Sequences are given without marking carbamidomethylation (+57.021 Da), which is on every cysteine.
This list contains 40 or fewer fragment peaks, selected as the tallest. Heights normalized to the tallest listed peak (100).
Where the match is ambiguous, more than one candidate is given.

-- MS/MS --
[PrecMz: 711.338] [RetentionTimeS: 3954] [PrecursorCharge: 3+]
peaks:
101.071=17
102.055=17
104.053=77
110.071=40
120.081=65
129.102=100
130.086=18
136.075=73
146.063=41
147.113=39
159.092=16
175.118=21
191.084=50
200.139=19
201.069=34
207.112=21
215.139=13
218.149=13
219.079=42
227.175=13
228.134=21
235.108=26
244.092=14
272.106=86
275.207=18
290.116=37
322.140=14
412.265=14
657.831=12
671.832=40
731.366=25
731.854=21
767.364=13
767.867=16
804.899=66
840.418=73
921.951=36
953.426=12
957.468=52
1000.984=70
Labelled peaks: 147.113 y1 +K; 275.207 y2 +K; 412.265 y3 +H; 657.831 y10^2; 731.366 y11^2 +F; 804.899 y12^2 +F; 840.418 y13^2 +A; 921.951 y14^2 +Y; 957.468 y15^2 +A; 1000.984 y16^2 +S; 219.079 b2 +MS; 290.116 b3 +A; 129.102 y1-18; 130.086 y1-17; 201.069 b2-18; 272.106 b3-18; 191.084 a2; 200.139 int VQ-28; 207.112 int AY-28; 228.134 int VQ; 235.108 int AY; 322.140 int SAY; 101.071 imm(Q); 102.055 imm(E); 104.053 imm(M); 110.071 imm(H); 120.081 imm(F); 136.075 imm(Y)
Putative peptide: MSAYAFFVQTCREEHKK (confidence 99%)
Modified residues: only the fixed ones
Formula: C94H142N26O27S2
Calculated monoisotopic mass: 2130.9979 Da
Organism: Homo sapiens
Residues the ladder does not order: V8-E14

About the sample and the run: The specimen is from Homo sapiens. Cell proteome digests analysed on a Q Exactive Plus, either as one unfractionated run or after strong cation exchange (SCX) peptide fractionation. The peptides come from proteins digested with trypsin. Precursors were fragmented using HCD.